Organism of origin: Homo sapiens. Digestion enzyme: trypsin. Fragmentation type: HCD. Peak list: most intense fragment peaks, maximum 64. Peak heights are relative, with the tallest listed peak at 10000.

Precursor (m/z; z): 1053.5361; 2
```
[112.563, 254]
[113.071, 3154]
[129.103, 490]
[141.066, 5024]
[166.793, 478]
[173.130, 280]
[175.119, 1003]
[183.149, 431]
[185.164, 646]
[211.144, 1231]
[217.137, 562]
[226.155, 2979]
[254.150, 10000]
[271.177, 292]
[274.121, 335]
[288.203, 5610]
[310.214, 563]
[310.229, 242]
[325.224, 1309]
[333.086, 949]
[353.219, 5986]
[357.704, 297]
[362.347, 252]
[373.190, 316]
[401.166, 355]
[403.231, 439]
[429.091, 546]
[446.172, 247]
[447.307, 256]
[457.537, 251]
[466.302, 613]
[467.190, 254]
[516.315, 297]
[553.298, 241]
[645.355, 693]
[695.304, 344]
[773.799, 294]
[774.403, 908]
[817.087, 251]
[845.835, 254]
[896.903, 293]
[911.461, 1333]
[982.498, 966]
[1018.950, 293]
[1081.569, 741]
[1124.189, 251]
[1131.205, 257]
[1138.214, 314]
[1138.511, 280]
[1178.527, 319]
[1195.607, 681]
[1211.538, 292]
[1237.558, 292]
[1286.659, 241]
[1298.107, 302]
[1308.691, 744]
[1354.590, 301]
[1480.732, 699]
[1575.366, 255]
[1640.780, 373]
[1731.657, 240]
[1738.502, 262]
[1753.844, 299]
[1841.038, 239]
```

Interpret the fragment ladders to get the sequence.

Converting the precursor at m/z 1053.5361 (2+) to neutral mass gives 2105.058 Da.

y-ion series, C-terminus onward, starting at 19.018 (water plus a proton):
y1 175.119: +156.101 = R
y2 288.203: +113.084 = L/I
y3 403.231: +115.028 = D
y4 516.315: +113.084 = L/I
y5 645.355: +129.040 = E
y6 774.403: +129.048 = E
y8 982.498: +208.095 = a gap, perhaps A + H
y9 1081.569: +99.071 = V
y11 1308.691: +227.122 = a gap, perhaps A + R, or L/I + N, or Q + V
y13 1480.732: +172.041 = a gap, perhaps D + G
y14 1640.780: +160.048 = C(+57.02)
MH+ - last y ion: 465.28 = an unassigned stretch

The b series is read from the N-terminus and starts from a proton (1.007):
b1 141.066: +140.059 = P with the terminal +43.01
b2 254.150: +113.084 = L/I
b3 353.219: +99.069 = V
b4 466.302: +113.083 = L/I
b ion 911.461: +445.159 = an unassigned stretch
b ion 1195.607: +284.146 = a gap, perhaps F + H, or Q + R

Between the cleavages of b 911.461 and y 1308.691, by the precursor mass: 113.08 = L/I
Between the cleavages of b 911.461 and y 1081.569, by the precursor mass: 114.04 = N
Between the cleavages of b 1195.607 and y 982.498, by the precursor mass: 71.03 = A
Between the cleavages of b 1195.607 and y 774.403, by the precursor mass: 137.06 = H

From these steps alone: (carb)-PLVLC(cam)<gap 172.041>LNVAHEELDLR. L stands for leucine or isoleucine, which have the same mass.

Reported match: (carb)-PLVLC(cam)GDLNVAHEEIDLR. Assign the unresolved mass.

172.041 = GD (calculated 172.048)
Its calculated mass is 2105.058 Da, and the precursor gives 2105.058.

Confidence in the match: very strong, 99%
Annotation: y1 175.119; y2 288.203; y3 403.231; y4 516.315; y5 645.355; y6 774.403; y8 982.498; y9 1081.569; y11 1308.691; y13 1480.732; y14 1640.780; y15 1753.844; b1 141.066; b2 254.150; b3 353.219; b4 466.302; b8 911.461; b11 1195.607; y2-NH3 271.177; a1 113.071; a2 226.155; a3 325.224; int LC(cam) 274.121; int C(cam)GD 333.086; int VLC(cam) 373.190; int LC(cam)GD 446.172; int AHEE 467.190